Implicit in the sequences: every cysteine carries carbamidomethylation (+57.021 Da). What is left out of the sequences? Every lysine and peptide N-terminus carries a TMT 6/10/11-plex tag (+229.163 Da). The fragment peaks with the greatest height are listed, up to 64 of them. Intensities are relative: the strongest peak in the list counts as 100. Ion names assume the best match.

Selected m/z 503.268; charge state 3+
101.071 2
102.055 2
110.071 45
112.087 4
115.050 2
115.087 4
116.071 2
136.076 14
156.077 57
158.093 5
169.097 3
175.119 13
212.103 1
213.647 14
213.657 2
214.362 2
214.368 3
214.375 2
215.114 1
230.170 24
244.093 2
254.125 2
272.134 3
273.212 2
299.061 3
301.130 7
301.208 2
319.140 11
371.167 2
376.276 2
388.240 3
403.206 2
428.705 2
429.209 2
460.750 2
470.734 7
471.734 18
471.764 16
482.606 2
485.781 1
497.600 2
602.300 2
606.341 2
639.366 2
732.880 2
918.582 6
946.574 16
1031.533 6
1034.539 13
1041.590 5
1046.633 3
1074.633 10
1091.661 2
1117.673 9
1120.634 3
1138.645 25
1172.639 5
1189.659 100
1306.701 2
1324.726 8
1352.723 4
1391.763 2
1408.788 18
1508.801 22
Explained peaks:
156.077 → y1
319.140 → y2
403.206 → y8+++
301.208 → b1
388.240 → b2
946.574 → b5
1074.633 → b6
1189.659 → b7
1352.723 → b8
301.130 → y2-H2O
1172.639 → b7-NH3
273.212 → a1
918.582 → a5
1046.633 → a6
1324.726 → a8
244.093 → int QD
101.071 → imm. Q
110.071 → imm. H
136.076 → imm. Y
230.170 → intact tag
Candidate: ASNSKQDYH
How sure: 99%
Not ruled out: n/a
Backbone bonds with an ion: 6 of 8
From protein: Protein ITPRID2 (ITPRID2, P28290)
Position in protein: 1251-1259
Species: Homo sapiens
Neutral mass: 1506.782 Da
Order not shown by the fragments: N3-K5

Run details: The specimen is from Homo sapiens. Conditions of this sample: material: esophageal biopsy; multiplexed: Barrett's esophagus, paired adjacent normal and non-Barrett's control biopsies. Protein cleavage by trypsin. Instrument of acquisition: Q Exactive HF-X. Fragment m/z values are singly charged equivalents where a charge could be assigned, and as recorded otherwise.